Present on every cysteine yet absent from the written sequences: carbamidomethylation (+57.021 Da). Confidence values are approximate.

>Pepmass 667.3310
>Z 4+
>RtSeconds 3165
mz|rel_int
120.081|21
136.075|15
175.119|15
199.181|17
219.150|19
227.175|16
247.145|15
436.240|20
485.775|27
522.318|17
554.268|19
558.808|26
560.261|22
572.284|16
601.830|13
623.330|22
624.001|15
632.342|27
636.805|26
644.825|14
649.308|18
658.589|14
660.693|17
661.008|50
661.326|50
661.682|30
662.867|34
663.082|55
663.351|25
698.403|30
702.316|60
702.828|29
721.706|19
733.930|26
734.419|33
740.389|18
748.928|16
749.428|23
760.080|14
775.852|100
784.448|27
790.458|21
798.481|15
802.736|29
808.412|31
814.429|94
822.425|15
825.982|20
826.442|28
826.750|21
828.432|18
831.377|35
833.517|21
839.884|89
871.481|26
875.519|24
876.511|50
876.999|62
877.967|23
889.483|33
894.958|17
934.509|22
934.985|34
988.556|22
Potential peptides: {"MALKTSLGSVQFMEQFCWPHLR": "fairly confident, 90%"}
PTMs: only the fixed ones; Formula: C120H184N32O31S3; Error: -0.7 ppm; Matched intensity: 38%; Bonds covered: 9 of 21; Precursor neutral mass: 2665.295 Da
Interpreted peaks: 120.081 [imm. F], 175.119 [y1], 436.240 [b9-18^2+], 485.775 [b10-18^2+], 522.318 [y4], 558.808 [b11^2+], 560.261 [y12^3+], 572.284 [y8^2+], 623.330 [b12-18^2+], 632.342 [b6], 636.805 [y9^2+], 663.082 [precursor-17^4+], 702.316 [y10^2+], 775.852 [y11^2+], 784.448 [b8-18], 831.377 [y12-17^2+], 839.884 [y12^2+], 871.481 [b9-18], 889.483 [b9], 988.556 [b10]

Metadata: Sample conditions: run type: standard. Frag. method: HCD. Source: synthetic peptides.